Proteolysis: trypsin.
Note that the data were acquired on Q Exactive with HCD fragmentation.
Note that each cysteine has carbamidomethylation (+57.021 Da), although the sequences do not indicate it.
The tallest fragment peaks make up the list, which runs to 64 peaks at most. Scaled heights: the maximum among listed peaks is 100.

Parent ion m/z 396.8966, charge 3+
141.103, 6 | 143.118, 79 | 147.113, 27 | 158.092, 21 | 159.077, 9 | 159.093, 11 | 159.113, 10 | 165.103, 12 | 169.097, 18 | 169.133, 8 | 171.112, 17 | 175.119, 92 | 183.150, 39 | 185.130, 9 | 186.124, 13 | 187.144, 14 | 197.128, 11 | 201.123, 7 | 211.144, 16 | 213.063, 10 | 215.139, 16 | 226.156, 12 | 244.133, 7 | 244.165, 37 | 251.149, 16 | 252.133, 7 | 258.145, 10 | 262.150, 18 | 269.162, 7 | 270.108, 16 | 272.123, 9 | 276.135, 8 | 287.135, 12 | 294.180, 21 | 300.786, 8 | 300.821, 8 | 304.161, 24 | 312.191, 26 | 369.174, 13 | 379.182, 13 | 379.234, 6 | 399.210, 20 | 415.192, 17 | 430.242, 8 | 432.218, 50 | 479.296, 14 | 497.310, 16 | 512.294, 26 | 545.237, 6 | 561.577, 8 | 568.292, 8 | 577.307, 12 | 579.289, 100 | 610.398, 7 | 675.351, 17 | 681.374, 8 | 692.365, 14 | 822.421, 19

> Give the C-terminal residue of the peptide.
Arginine (R)

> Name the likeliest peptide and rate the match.
GKPITIFQER (confident)

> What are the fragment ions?
175.119,y1 +R
304.161,y2 +E
432.218,y3 +Q
579.289,y4 +F
692.365,y5 +I
186.124,b2 +GK
497.310,b5 +PIT
610.398,b6 +I
379.234,b7^2+ +F
158.092,y1-NH3
287.135,y2-NH3
415.192,y3-NH3
675.351,y5-NH3
169.097,b2-NH3
479.296,b5-H2O
294.180,internal PIT-H2O
312.191,internal PIT

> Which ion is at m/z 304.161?
m/z 304.161 corresponds to y2, i.e. the last 2 residues (ER), charge 1+.

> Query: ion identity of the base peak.
Identity of m/z 579.289: y4 - the last 4 residues (FQER), charge 1+.

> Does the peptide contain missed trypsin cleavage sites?
Zero.